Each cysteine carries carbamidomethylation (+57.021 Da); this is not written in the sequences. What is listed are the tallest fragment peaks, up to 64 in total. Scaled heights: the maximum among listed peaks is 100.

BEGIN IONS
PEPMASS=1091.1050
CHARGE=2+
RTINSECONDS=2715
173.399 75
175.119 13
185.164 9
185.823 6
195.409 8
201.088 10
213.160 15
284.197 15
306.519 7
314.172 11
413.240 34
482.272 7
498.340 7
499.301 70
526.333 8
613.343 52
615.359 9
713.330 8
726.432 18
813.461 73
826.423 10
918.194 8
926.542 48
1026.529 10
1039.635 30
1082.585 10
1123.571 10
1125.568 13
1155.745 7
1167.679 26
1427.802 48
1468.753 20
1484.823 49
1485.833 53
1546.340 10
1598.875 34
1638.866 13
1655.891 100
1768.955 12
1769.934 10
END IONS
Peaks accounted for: 175.119 [y1], 185.164 [a2], 201.088 [AE internal], 213.160 [b2], 284.197 [b3], 314.172 [AEI internal], 413.240 [b4], 482.272 [y4-NH3], 499.301 [y4], 613.343 [y5], 726.432 [y6], 813.461 [y7], 926.542 [y8], 1039.635 [y9], 1082.585 [p-NH3^2+], 1125.568 [b11-NH3], 1167.679 [y10], 1427.802 [y12], 1484.823 [y13], 1485.833 [y13 iso1], 1598.875 [y14], 1638.866 [y15-NH3], 1655.891 [y15]
Possible peptides: {"LVAEIGNGPYQLLSLNPLNR": 0.99}
Mods: none
Formula: C98H161N27O29
Source protein: Uncharacterized protein (FEAC_28420, A0A0D8FT56)
Taxon: Ferrimicrobium acidiphilum
Neutral mass: 2180.195 Da
Residues whose order the peaks leave open: L1-V2, P9-Y10, P17-N19

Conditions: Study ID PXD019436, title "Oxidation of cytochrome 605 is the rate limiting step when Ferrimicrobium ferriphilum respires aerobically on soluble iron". Sample species: Ferrimicrobium acidiphilum DSM 19497. Recorded for this sample: run type: fraction series; strain: DSM 19497; material: cells; fraction: basic reverse phase fraction 06. Peptides were generated by digestion with trypsin. Instrument: Orbitrap Fusion, HCD.